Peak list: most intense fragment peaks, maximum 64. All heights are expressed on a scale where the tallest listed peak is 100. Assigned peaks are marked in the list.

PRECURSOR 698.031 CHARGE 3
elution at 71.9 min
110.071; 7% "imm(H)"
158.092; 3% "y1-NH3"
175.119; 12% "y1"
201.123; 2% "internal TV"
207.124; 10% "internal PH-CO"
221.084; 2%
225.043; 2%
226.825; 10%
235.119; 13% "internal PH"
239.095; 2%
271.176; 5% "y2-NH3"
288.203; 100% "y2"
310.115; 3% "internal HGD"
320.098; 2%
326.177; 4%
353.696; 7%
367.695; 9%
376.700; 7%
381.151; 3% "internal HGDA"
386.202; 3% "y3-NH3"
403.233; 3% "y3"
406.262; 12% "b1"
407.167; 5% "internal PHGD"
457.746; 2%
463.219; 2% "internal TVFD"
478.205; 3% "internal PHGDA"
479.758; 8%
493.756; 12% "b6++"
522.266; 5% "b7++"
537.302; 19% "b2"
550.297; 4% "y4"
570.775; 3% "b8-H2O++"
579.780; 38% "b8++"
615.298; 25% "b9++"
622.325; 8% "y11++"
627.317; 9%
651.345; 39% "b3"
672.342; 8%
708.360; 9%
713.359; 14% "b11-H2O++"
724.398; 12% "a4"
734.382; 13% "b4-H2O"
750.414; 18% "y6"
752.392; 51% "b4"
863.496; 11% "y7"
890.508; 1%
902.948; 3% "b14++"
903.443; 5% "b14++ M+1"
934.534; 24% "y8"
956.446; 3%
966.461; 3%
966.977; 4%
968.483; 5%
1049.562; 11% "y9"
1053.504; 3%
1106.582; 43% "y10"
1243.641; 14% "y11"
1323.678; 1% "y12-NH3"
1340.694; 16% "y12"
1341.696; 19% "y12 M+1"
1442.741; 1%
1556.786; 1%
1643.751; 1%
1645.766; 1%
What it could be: {"[TMTpro]-TMNTPHGDAITVFDLR": 0.99}
Monoisotopic mass: 2091.0744 Da
Matched intensity: 85%
Bonds covered: 14 of 15
Order taken from the database: T11-V12

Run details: The sample was digested using trypsin. For these measurements the instrument was Orbitrap Fusion Lumos.